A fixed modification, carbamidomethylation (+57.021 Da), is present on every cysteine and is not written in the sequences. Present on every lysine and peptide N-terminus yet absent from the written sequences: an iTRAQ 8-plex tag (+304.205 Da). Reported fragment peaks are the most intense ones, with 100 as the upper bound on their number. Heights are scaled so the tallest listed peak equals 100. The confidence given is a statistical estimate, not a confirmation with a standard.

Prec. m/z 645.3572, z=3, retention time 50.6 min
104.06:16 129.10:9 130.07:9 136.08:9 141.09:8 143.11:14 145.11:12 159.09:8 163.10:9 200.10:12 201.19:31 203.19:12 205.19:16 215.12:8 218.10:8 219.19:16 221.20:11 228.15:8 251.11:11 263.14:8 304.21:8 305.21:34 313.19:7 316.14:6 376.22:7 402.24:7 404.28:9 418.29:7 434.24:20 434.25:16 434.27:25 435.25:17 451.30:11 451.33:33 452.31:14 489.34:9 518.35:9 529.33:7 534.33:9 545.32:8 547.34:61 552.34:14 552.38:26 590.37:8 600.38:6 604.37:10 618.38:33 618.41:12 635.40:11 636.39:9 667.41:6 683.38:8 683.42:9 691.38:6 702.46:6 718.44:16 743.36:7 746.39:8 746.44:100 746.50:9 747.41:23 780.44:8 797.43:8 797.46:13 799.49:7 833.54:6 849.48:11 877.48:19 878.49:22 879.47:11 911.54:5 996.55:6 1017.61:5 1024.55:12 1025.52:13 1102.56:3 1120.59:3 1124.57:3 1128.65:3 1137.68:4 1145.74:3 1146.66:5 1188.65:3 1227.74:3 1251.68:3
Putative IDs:
* EIAQMFLNMTK [0.99]
Modifications: only the fixed ones
Theoretical neutral mass: 1933.0626 Da
Precursor error: -6.7 ppm
Share of listed intensity explained: 36%
Bonds covered: 10 of 10
Observed mass: 1933.050 Da
Stretches of unproven order: none
Interpreted peaks:
313.19 int IAQ
434.25 b1
451.33 y1
529.33 b2-H2O
547.34 b2
552.38 y2
590.37 a3
600.38 b3-H2O
618.38 b3
683.42 y3
718.44 a4
746.44 b4
797.46 y4
877.48 b5
996.55 a6
1024.55 b6
1120.59 b7-NH3
1188.65 y7
1251.68 b8

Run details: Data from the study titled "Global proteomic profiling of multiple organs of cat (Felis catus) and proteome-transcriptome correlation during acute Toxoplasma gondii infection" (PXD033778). The sample material stems from Felis catus. The sample: time: 7 days post-infection. The enzyme used for digestion was trypsin. Spectra from TripleTOF 5600.